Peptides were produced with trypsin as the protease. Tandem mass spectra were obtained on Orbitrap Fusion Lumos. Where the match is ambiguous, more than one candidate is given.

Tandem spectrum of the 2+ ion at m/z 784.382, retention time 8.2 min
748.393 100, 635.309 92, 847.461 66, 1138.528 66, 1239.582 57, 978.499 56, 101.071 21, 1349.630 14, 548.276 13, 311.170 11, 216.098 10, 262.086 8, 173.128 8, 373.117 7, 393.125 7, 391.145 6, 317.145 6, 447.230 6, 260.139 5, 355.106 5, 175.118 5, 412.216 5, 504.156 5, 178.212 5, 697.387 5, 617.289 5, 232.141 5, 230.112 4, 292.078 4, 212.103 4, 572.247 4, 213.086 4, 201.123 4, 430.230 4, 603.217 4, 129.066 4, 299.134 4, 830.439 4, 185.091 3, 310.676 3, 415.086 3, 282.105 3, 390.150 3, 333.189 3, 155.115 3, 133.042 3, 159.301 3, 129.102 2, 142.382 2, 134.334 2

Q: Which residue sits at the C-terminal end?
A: Arginine, R.

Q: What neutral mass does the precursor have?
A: 1566.749 Da, the result of (m/z minus 1.00728) times 2.

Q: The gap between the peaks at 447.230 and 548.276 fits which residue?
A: The observed gap, 101.046, agrees with the residue mass of threonine (T), 101.048.

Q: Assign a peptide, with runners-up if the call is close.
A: LSQTC(+57.02)MVISTNTGR - very strong, 99%

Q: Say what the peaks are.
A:
101.071 Imm-Q
133.042 Imm-C(cam)
173.128 a2+
175.118 y1+
201.123 b2+
212.103 internal QT-H2O
216.098 internal SQ
230.112 internal QT
232.141 y2+
262.086 internal TC(+57.02)
292.078 internal C(+57.02)M
299.134 internal SQT-H2O
311.170 b3-H2O+
317.145 internal SQT
333.189 y3+
391.145 internal C(+57.02)MV
393.125 internal TC(+57.02)M
412.216 b4-H2O+
430.230 b4+
447.230 y4+
548.276 y5+
572.247 b5-H2O+
617.289 y6-H2O+
635.309 y6+
748.393 y7+
830.439 y8-NH3+
847.461 y8+
978.499 y9+
1138.528 y10+
1239.582 y11+
1349.630 y12-H2O+

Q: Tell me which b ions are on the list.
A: b2 and b4.